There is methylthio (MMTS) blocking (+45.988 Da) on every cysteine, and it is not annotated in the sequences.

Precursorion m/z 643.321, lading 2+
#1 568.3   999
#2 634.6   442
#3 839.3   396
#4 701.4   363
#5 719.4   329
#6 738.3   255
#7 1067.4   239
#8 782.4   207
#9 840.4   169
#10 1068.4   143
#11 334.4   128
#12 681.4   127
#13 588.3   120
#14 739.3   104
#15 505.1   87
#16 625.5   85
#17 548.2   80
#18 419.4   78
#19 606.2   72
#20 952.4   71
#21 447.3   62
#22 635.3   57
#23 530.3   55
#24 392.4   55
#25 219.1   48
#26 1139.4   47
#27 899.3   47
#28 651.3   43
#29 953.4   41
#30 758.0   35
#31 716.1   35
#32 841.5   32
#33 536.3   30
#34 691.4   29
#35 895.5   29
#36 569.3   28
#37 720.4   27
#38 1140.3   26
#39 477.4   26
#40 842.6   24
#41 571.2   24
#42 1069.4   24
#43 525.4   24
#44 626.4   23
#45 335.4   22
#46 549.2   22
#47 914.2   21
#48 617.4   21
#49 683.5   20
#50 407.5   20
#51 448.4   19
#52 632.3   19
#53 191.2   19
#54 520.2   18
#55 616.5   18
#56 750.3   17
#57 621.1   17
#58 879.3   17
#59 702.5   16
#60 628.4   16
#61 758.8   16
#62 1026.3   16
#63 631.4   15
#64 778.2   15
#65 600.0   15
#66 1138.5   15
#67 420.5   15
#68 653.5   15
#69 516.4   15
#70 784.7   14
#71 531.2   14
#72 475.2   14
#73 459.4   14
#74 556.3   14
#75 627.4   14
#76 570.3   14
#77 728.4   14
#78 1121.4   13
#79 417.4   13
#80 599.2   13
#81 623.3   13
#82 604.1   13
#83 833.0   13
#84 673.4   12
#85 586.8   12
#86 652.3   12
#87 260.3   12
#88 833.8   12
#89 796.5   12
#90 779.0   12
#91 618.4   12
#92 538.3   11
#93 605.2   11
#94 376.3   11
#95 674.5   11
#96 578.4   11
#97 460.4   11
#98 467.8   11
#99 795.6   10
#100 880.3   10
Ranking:
1. FADLTSDEFLK: 0.99
Modified residues: none
Elemental formula: C59H88N12O20
Calculated mass: 1284.6238 Da
Intensity explained: 38%
Source protein: Uncharacterized protein (BEMITA_LOCUS2461, A0A9P0G2N6)
Organism: Bemisia tabaci
Neutral mass: 1284.627 Da
Residues the ladder does not order: F1-A2, E8-L10
Interpreted peaks:
536.3	y4
651.3	y5 +D
738.3	y6 +S
839.3	y7 +T
952.4	y8 +L
1067.4	y9 +D
219.1	b2 +FA
447.3	b4 +DL
548.2	b5 +T
1139.4	b10
530.3	b5-H2O
617.4	b6-H2O
634.6	p-H2O++
448.4	b4 isotope
531.2	b5-H2O isotope
549.2	b5 isotope
652.3	y5 isotope
739.3	y6 isotope
840.4	y7 isotope
953.4	y8 isotope
1068.4	y9 isotope
1140.3	b10 isotope

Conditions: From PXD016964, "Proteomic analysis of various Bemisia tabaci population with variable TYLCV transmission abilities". Biological source: Bemisia tabaci. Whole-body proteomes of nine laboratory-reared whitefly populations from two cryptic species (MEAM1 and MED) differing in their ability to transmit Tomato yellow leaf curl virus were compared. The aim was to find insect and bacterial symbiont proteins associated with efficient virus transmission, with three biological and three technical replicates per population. Recorded for this sample: material: whole adult insects; medium: cotton seedlings. Protein digestion was performed with trypsin. MS/MS acquired on LTQ Orbitrap Velos. MS2 resolution: low (0.5 m/z tolerance).